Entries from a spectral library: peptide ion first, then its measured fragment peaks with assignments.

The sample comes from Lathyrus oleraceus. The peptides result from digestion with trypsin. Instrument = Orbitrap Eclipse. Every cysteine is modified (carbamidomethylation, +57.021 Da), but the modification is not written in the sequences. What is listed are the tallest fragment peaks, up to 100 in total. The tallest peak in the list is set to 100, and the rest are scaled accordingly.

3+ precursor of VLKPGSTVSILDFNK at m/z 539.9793
BEGIN PEAKS
636.336; 100 <y5>
836.452; 92 <y7>
129.102; 60 <y1-H2O>
817.492; 53
523.252; 48 <y4>
173.129; 42 <internal TV-CO>
683.411; 41 <b7>
408.226; 34 <y3>
809.441; 34
581.379; 31
185.165; 30 <a2>
749.420; 28 <y6>
120.081; 28 <immonium F>
908.509; 27
665.400; 26 <b7-H2O>
261.156; 24 <y2>
621.371; 23
639.347; 22 <y12^2+>
703.389; 21 <y13^2+>
143.118; 18
171.113; 17
147.113; 16 <y1>
136.076; 16
471.258; 16
869.507; 16 <b9>
201.124; 16 <internal TV>
175.119; 14
490.783; 13
782.476; 13 <b8>
851.498; 12 <b9-H2O>
570.324; 12
226.119; 12
657.358; 12
213.160; 12 <b2>
531.290; 12
453.249; 11
722.408; 10
130.086; 10 <y1-NH3>
409.251; 10
263.070; 10
333.203; 10 <b7-H2O^2+>
590.317; 9
291.193; 9
343.162; 9 <internal PGST>
612.337; 9
325.151; 9
717.404; 9
508.282; 9
442.231; 9 <internal PGSTV>
979.544; 9
1277.674; 8 <y12>
770.442; 8
244.130; 8 <y2-NH3>
651.329; 8
589.314; 8
720.439; 8
818.446; 8 <y7-H2O>
342.205; 8 <b7^2+>
588.313; 8
484.784; 8
424.221; 7
935.517; 7 <y8>
388.244; 7
852.516; 7
582.372; 7
229.119; 7 <internal LD>
689.386; 7
628.320; 7
169.134; 7
575.344; 6
942.498; 6
235.108; 6
426.248; 6
740.354; 6
199.072; 6
260.197; 6
752.432; 6
147.044; 6
652.414; 6
484.326; 6
429.237; 6 <internal SILD>
819.432; 6 <y7-NH3>
217.064; 6
187.108; 6 <internal VS>
183.149; 6
647.386; 6
688.383; 6
764.414; 6
199.181; 6
932.516; 6
242.114; 5 <internal PGS>
474.294; 5
155.082; 5 <internal PG>
552.312; 5
296.960; 5
242.187; 5 <internal LK>
529.262; 5 <internal PGSTVS>
197.128; 5
491.218; 5
542.332; 5
END PEAKS
Reliability: near certain